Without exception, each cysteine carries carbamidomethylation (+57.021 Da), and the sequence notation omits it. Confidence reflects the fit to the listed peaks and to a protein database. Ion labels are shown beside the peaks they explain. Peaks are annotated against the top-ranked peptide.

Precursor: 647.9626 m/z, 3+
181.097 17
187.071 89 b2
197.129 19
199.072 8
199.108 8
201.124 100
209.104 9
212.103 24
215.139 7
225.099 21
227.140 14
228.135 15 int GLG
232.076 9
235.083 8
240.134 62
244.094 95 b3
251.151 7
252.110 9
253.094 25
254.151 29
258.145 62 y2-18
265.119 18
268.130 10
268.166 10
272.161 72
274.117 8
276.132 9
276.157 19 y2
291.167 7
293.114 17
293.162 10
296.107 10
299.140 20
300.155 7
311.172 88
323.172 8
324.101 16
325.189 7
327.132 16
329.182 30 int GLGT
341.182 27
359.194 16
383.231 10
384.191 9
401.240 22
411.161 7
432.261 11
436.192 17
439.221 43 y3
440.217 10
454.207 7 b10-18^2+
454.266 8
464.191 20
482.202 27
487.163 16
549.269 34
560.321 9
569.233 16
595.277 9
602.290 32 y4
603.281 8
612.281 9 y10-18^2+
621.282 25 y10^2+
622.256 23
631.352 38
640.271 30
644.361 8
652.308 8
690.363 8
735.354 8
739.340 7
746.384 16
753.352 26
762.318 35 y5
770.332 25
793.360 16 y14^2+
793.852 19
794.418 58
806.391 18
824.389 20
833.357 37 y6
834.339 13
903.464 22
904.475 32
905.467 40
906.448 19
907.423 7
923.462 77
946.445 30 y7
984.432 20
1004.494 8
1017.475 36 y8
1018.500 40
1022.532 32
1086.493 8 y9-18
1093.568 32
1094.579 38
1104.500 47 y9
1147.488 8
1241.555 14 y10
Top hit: ADGLGTADHSALACYYEK 0.99
Molecular formula: C83H124N22O30S; Calculated mass: 1940.8574 Da; Mass error: +4.4 ppm; Share of listed intensity explained: 28%; Bonds covered: 12 of 17
Further peaks fit a co-eluting peptide: SLAVEYAQSGIR, 2+, precursor 647.35. Ions: 201.124 [b2] | 272.161 [b3] | 432.261 [y4] | 560.321 [y5] | 631.352 [y6] | 794.418 [y7] | 923.462 [y8] | 1022.532 [y9] | 1093.568 [y10]

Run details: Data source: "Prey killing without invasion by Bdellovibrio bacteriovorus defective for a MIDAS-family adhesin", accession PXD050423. The peptides come from proteins digested with trypsin. For these measurements the instrument was Q Exactive and fragmentation was done by HCD.